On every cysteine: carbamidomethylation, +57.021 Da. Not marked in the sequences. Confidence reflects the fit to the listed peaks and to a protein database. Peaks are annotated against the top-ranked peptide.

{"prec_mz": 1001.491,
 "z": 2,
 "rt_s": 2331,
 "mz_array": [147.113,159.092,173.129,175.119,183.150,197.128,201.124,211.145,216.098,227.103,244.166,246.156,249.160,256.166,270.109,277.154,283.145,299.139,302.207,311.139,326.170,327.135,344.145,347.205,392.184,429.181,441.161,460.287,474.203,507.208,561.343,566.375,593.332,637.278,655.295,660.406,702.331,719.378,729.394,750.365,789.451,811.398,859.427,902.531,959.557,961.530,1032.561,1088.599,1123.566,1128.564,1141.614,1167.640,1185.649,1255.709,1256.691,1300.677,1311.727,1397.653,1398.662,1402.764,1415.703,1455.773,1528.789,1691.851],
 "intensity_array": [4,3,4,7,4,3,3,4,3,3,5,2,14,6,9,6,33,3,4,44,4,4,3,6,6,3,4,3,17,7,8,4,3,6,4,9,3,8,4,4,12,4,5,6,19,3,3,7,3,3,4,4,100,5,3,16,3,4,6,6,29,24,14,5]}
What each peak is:
- y1+ +R, 175.119
- y2+ +A, 246.156
- y3+ +T, 347.205
- y4+ +I, 460.287
- y6+ +VT, 660.406
- y7+ +E, 789.451
- y8+ +L, 902.531
- y9+ +G, 959.557
- y10+ +E, 1088.599
- y11+ +P, 1185.649
- y11++, 593.332
- y12+ +D, 1300.677
- y13+ +D, 1415.703
- y14+ +I, 1528.789
- y15+ +Y, 1691.851
- b2+ +FY, 311.139
- b3+ +Y, 474.203
- y11-H2O+, 1167.640
- a2+, 283.145
- VT-CO internal, 173.129
- VT internal, 201.124
- PE internal, 227.103
- YI-CO internal, 249.160
- YI internal, 277.154
- YY-CO internal, 299.139
- YY internal, 327.135
- IDD internal, 344.145
- YID internal, 392.184
- YIDD internal, 507.208
First choice: FYYIDDPEGLEVTITAR, probability 0.99
PTMs: none; Elemental formula: C92H136N20O30; Theoretical neutral mass: 2000.9731 Da; Bonds covered: 14 of 16; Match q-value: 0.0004; Neutral mass: 2000.967 Da; Stretches of unproven order: F1-Y2, V12-T13

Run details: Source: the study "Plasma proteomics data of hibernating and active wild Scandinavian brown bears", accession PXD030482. Taxon: Ursus arctos arctos. Plasma proteomics of wild subadult Scandinavian brown bears sampled during hibernation (winter) and in the active state (summer). Paired winter and summer samples from the same bears allow identification of proteins linked to hibernation physiology. Experimental condition: material: blood plasma (EDTA); extract: 50K MWCO filter permeate. Enzymatic digestion was performed using trypsin. Fragmentation by HCD; spectra measured on Q Exactive HF.